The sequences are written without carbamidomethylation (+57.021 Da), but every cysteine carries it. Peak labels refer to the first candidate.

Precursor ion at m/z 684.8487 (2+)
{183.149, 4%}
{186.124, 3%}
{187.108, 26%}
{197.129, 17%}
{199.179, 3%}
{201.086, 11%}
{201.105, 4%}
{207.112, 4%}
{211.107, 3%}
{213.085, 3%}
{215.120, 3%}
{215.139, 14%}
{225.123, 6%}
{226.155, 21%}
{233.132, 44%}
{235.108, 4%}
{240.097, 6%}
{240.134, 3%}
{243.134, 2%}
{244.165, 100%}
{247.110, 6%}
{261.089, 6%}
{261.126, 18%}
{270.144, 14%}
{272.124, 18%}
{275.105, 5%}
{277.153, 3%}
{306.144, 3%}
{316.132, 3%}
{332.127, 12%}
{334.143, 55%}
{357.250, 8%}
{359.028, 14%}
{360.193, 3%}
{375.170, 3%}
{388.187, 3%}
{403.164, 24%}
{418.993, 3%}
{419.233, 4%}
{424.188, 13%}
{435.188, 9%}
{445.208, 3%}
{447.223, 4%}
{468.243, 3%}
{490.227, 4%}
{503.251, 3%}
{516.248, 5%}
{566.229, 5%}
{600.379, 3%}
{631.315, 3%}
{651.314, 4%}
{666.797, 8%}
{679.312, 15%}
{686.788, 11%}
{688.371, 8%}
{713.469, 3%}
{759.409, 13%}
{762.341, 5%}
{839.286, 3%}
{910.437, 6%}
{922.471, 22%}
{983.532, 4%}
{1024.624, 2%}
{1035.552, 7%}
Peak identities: b2 at 187.108 | y2-H2O at 226.155 | y2 at 244.165 | b3-CH4SO at 270.144 | int(AAE) at 272.124 | a3 at 306.144 | b3-H2O at 316.132 | int(AEM) at 332.127 | b3 at 334.143 | y3 at 357.250 | int(VM[Oxidation]L) at 360.193 | int(AAEM) at 403.164 | a4 at 419.233 | int(M[Oxidation]LY) at 424.188 | int(YAAE) at 435.188 | b4 at 447.223 | y6 at 688.371 | y7 at 759.409 | y8 at 922.471 | y9 at 1035.552
Putative IDs:
1) SVM[Oxidation]LYAAEMIPK (0.99)
Modifications: oxidation on M3 | Error: -0.0 ppm | Share of listed intensity explained: 56% | Bonds covered: 7 of 11 | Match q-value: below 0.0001 | Source protein: Signal recognition particle 19 kDa protein (SRP19, P09132) | Position in protein: 103-114 | Neutral mass: 1367.683 Da | Residues the ladder does not order: S1-V2, A7-M9, P11-K12

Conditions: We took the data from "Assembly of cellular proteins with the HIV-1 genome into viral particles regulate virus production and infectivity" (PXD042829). Material from Homo sapiens was analysed. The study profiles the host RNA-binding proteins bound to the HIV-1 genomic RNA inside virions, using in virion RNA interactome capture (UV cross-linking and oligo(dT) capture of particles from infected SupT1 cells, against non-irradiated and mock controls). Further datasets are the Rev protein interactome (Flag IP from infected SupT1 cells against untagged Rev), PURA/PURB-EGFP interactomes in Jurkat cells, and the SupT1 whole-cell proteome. Recorded for this sample: strain: SupT1; material: Flag immunoprecipitate from cell lysate. Enzymatic digestion was performed using trypsin. What were the spectra measured on? Q Exactive. Where isotope peaks gave a fragment's charge, it was converted to its singly charged m/z.